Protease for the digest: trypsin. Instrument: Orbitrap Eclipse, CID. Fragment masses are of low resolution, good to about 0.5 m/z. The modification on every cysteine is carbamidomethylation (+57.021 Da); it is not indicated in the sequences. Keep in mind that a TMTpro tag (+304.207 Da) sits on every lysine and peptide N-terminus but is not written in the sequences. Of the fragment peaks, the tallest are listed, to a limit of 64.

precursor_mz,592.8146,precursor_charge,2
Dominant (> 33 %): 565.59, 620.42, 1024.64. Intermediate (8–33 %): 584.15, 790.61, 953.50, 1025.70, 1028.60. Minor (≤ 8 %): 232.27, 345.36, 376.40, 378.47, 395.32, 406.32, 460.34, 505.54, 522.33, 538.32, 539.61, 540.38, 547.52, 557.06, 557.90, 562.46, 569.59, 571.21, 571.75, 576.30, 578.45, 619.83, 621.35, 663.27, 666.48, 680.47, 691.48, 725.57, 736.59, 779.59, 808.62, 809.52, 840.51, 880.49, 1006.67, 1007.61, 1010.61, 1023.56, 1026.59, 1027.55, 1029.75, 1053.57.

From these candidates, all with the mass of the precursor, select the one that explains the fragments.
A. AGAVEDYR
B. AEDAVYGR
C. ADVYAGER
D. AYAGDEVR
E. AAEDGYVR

(B)

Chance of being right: 99%
Identified fragments: 232.27 (y2), 395.32 (y3), 565.59 (y5), 680.47 (y6), 376.40 (b1), 505.54 (b2), 620.42 (b3), 691.48 (b4), 790.61 (b5), 953.50 (b6), 1010.61 (b7), 584.15 (prec-H2O²⁺), 621.35 (b3 M+1)